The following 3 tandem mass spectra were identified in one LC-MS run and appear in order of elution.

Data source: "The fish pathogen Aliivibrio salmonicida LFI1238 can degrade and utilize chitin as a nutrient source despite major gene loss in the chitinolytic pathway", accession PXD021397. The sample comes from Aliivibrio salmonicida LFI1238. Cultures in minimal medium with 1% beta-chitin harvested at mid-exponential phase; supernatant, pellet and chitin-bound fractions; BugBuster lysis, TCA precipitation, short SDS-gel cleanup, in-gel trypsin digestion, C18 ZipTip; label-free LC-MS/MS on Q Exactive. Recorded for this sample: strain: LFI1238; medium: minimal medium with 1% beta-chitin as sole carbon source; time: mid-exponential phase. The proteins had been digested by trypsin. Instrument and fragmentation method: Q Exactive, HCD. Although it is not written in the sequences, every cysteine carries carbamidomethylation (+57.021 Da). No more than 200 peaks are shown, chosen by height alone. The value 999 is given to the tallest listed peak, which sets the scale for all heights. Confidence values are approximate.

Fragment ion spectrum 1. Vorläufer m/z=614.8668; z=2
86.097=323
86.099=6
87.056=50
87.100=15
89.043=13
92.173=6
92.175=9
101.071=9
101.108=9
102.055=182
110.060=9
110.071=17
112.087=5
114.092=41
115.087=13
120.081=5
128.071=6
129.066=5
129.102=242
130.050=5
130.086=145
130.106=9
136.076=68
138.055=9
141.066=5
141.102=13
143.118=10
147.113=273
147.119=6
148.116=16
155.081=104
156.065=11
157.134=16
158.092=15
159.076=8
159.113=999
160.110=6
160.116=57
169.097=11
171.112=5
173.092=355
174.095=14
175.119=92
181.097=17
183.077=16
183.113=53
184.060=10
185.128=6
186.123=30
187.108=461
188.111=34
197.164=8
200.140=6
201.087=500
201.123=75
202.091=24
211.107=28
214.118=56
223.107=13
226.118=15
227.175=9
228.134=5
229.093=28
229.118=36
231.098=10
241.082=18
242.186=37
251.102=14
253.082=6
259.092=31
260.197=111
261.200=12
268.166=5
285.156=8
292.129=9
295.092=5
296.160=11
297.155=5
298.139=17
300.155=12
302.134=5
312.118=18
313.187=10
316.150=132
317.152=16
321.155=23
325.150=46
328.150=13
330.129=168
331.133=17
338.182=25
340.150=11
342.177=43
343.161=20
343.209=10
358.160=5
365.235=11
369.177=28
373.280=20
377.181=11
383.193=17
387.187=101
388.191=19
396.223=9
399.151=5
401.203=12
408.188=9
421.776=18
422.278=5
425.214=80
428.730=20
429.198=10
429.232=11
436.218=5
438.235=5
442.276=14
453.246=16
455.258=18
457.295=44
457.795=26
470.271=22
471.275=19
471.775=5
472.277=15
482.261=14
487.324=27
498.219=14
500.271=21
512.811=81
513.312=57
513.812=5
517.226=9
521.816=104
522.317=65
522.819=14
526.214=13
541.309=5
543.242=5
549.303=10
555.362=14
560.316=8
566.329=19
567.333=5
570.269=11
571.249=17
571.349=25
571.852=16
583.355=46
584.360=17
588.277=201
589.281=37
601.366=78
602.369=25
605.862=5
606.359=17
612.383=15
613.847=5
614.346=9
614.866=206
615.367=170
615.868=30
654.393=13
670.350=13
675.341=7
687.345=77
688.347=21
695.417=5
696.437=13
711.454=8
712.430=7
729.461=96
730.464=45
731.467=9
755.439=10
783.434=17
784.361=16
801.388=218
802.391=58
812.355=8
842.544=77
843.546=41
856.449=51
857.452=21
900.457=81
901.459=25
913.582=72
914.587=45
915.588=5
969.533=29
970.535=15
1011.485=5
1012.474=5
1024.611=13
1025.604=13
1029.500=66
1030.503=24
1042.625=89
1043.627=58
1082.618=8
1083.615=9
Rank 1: SVEALKNNLLK
Chance of being right: 99%
Not ruled out: -
Ion assignments:
imm L/I 86.097
imm N 87.056
imm L/I isotope 87.100
imm K 101.108
imm E 102.055
y1-H2O 129.102
y1-NH3 130.086
y1-H2O isotope 130.106
y1 147.113
y1 isotope 148.116
int AL-CO 157.134
a2 159.113
a2 isotope 160.116
b2-H2O 169.097
int EA-CO 173.092
int EA-CO isotope 174.095
int EA-H2O 183.077
int AL 185.128
b2 187.108
b2 isotope 188.111
int NL-CO 200.140
int EA 201.087
int VE-CO 201.123
int EA isotope 202.091
int VE-H2O 211.107
int LL 227.175
int NL 228.134
int NN 229.093
int VE 229.118
y2-H2O 242.186
y2 260.197
y2 isotope 261.200
b3-H2O 298.139
int VEA 300.155
b3 316.150
b3 isotope 317.152
int NNL 342.177
y6++ 365.235
b4-H2O 369.177
y3 373.280
b4 387.187
b4 isotope 388.191
y7++ 421.776
y7++ isotope 422.278
b8++ 428.730
b8++ isotope 429.232
int NNLL 455.258
y8++ 457.295
y8++ isotope 457.795
int LKNN 470.271
a5 472.277
b5-H2O 482.261
y4 487.324
b5 500.271
y9-H2O++ 512.811
y9-H2O++ isotope 513.312
y9-H2O++ 2nd isotope 513.812
y9++ 521.816
y9++ isotope 522.317
y9++ 2nd isotope 522.819
y10++ 571.349
y10++ isotope 571.852
y5 601.366
y5 isotope 602.369
precursor-H2O++ 605.862
precursor-NH3++ 606.359
precursor++ 614.866
precursor++ isotope 615.367
precursor++ 2nd isotope 615.868
y6-NH3 712.430
y6 729.461
y6 isotope 730.464
y6 2nd isotope 731.467
y7 842.544
y7 isotope 843.546
b8 856.449
b8 isotope 857.452
y8 913.582
y8 isotope 914.587
y8 2nd isotope 915.588
b9 969.533
b9 isotope 970.535
y9-H2O 1024.611
y9 1042.625
y9 isotope 1043.627
b10 1082.618
b10 isotope 1083.615
Likely interfering peptide: DSDKAPQAAEAM[Oxidation]GLVAPR/3 at m/z 614.97, with y1 175.119, y3 343.209, y4 442.276, b5 517.226, y5 555.362, y6 612.383

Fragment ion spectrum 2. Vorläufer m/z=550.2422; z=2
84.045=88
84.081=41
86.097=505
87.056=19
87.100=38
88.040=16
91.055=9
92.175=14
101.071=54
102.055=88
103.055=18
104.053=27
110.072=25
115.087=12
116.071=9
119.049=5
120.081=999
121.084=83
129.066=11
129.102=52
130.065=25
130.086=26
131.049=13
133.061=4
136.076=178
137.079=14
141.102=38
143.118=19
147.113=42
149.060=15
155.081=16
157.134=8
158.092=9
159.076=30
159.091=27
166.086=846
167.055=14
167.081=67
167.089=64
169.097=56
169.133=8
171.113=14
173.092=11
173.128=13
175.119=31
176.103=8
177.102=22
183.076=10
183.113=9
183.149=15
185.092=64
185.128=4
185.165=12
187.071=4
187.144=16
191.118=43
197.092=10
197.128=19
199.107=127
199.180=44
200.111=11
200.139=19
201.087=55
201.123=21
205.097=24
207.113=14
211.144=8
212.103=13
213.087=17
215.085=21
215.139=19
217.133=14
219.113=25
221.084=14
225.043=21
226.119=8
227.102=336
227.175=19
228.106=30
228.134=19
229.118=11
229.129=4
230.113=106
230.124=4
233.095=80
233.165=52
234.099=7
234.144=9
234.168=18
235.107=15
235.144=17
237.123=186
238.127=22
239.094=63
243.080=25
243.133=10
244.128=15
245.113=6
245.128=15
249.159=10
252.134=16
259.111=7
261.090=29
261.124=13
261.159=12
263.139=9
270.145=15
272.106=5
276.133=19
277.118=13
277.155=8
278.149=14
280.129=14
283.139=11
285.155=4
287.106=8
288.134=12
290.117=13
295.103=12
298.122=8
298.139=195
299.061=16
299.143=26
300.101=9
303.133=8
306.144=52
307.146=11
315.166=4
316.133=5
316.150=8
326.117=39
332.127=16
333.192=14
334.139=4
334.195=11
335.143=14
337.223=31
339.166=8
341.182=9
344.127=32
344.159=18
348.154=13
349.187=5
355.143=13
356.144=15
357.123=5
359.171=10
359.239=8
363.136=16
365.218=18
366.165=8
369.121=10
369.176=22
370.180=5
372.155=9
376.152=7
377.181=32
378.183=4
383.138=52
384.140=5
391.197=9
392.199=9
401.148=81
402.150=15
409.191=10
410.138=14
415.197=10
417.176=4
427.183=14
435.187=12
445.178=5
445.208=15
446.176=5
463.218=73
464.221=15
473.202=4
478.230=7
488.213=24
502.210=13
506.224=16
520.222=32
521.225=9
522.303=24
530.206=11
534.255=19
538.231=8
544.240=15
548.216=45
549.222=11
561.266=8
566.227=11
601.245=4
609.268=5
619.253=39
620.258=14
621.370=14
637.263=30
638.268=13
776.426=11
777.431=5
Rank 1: EMTGFAPEAF
Chance of being right: 99%
Not ruled out: -
Ion assignments:
imm E-H2O 84.045
a1 102.055
imm M 104.053
imm F 120.081
imm F isotope 121.084
int AP-CO 141.102
int TG 159.076
y1 166.086
y1 isotope 167.089
int AP 169.097
int EA-CO 173.092
int GF-CO 177.102
int EA-H2O 183.076
int PE-CO 199.107
int PE-CO isotope 200.111
int EA 201.087
int GF 205.097
y2-H2O 219.113
int PE 227.102
int PE isotope 228.106
a2 233.095
a2 isotope 234.099
y2 237.123
y2 isotope 238.127
b2-H2O 243.080
b2 261.090
int MTG-H2O 272.106
int GFA 276.133
int APE-H2O 280.129
int TGF-H2O 288.134
int MTG 290.117
int APE 298.139
int APE isotope 299.143
int TGF 306.144
int TGF isotope 307.146
a3 334.139
b3-H2O 344.127
y3-H2O 348.154
y3 366.165
int APEA 369.176
int APEA isotope 370.180
int TGFA 377.181
int TGFA isotope 378.183
b4-H2O 401.148
b4-H2O isotope 402.150
y4-H2O 445.208
y4 463.218
y4 isotope 464.221
y5 534.255
a5 538.231
b5-H2O 548.216
b5-H2O isotope 549.222
b5 566.227
a6 609.268
b6-H2O 619.253
b6-H2O isotope 620.258
b6 637.263
b6 isotope 638.268

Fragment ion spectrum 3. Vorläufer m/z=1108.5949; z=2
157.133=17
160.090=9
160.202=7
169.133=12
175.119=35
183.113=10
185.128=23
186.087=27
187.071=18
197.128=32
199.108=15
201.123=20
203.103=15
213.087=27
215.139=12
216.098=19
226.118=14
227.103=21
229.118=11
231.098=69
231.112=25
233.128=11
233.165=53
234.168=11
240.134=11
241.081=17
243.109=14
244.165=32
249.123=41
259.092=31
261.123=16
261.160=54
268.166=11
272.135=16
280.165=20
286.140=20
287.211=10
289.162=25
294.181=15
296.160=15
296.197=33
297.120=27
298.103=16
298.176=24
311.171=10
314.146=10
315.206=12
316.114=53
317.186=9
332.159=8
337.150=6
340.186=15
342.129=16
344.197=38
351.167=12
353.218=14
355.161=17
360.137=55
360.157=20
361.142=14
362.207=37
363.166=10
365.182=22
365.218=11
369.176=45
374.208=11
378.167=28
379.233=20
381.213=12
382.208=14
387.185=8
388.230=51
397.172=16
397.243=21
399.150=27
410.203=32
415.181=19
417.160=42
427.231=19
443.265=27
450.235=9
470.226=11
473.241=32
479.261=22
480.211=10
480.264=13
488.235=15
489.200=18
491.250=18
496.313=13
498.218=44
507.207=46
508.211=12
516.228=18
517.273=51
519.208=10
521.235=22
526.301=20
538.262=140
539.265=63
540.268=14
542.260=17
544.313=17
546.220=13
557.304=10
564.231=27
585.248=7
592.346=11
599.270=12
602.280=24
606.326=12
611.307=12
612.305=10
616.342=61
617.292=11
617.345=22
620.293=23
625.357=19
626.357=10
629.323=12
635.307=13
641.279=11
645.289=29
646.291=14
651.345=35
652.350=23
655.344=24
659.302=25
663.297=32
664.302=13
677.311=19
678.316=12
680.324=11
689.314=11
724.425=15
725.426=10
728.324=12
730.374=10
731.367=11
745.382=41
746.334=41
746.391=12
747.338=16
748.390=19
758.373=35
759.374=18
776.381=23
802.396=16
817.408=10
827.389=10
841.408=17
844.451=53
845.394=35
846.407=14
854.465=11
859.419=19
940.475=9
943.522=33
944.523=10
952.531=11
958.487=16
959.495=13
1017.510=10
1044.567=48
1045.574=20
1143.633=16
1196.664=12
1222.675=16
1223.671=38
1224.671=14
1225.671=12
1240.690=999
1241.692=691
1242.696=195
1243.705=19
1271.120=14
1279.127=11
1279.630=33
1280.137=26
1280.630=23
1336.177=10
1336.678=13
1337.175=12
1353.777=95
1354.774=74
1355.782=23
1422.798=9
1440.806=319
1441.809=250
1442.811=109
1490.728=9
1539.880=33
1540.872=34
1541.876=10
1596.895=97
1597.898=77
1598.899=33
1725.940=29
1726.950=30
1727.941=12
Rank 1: IFTEEGVSIPVTVVEVEVNR
Chance of being right: 99%
Not ruled out: -
Ion assignments:
int PV-CO 169.133
y1 175.119
int SI-H2O 183.113
int EG 187.071
int PV 197.128
int SI 201.123
int TE-CO 203.103
int TE-H2O 213.087
int VE 229.118
int TE 231.098
int FT-H2O 231.112
a2 233.165
a2 isotope 234.168
int EE-H2O 241.081
int FT 249.123
int EE 259.092
b2 261.160
y2-NH3 272.135
int SIP-H2O 280.165
int EGV 286.140
y2 289.162
int EEG-H2O 298.103
int SIP 298.176
int EEG 316.114
int TEE-H2O 342.129
b3-H2O 344.197
int TEE 360.137
int FTE-H2O 360.157
int TEE isotope 361.142
b3 362.207
int FTE 378.167
y3 388.230
int VSIP 397.243
int EEGV 415.181
int TEEG 417.160
b4-H2O 473.241
b4 491.250
int PVTVV 496.313
int FTEE 507.207
int FTEE isotope 508.211
y4 517.273
b5-H2O 602.280
y5 616.342
y5 isotope 617.345
b5 620.293
int PVTVVE 625.357
int PVTVVE isotope 626.357
b6-H2O 659.302
b6 677.311
b6 isotope 678.316
y6 745.382
y6 isotope 746.391
a7 748.390
b7-H2O 758.373
b7-H2O isotope 759.374
b7 776.381
y7 844.451
y16-H2O++ 854.465
y8 943.522
y8 isotope 944.523
b9-H2O 958.487
b9-H2O isotope 959.495
y9 1044.567
y9 isotope 1045.574
y10 1143.633
y11-H2O 1222.675
y11-NH3 1223.671
y11-NH3 isotope 1224.671
y11-NH3 2nd isotope 1225.671
y11 1240.690
y11 isotope 1241.692
y11 2nd isotope 1242.696
y11 3rd isotope 1243.705
y12 1353.777
y12 isotope 1354.774
y12 2nd isotope 1355.782
y13-H2O 1422.798
y13 1440.806
y13 isotope 1441.809
y13 2nd isotope 1442.811
y14 1539.880
y14 isotope 1540.872
y14 2nd isotope 1541.876
y15 1596.895
y15 isotope 1597.898
y15 2nd isotope 1598.899
y16 1725.940
y16 isotope 1726.950
y16 2nd isotope 1727.941